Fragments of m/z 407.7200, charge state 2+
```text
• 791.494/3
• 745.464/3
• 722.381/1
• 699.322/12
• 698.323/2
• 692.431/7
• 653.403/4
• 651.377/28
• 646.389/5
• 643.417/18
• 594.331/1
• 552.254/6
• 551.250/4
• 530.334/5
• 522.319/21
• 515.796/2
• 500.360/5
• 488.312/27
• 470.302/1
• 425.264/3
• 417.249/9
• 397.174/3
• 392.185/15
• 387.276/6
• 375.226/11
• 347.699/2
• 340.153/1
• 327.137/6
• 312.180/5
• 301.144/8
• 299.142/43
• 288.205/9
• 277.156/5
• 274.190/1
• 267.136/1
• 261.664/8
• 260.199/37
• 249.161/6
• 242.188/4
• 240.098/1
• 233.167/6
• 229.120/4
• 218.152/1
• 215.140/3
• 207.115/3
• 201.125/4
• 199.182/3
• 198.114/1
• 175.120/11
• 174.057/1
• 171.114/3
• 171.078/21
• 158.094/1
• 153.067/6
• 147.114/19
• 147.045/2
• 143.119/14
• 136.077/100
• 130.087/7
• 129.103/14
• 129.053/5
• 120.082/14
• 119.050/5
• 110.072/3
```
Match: YYLDLK
Estimated confidence: probable, 85%
PTMs: none
Precursor error: -2.2 ppm
Share of listed intensity explained: 56%
Bond coverage: 5 of 5
Neutral mass: 813.425 Da
Order taken from the database: none
Peaks accounted for: Imm-Y = 136.077, a(2)+ = 299.142, y(2)+ = 260.199, y(5)+ = 651.377, y(4)+ = 488.312, y(1)+ = 147.114, internal-YLD = 392.185, y(1)-H2O+ = 129.103, y(3)+ = 375.226, y(1)-NH3+ = 130.087, internal-YL-CO = 249.161, b(2)+ = 327.137, internal-YL = 277.156, internal-LD-CO = 201.125, internal-LD = 229.120, y(2)-H2O+ = 242.188, y(4)-H2O+ = 470.302

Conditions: Derived from Homo sapiens. The proteins underwent trypsin digestion. These are HCD spectra.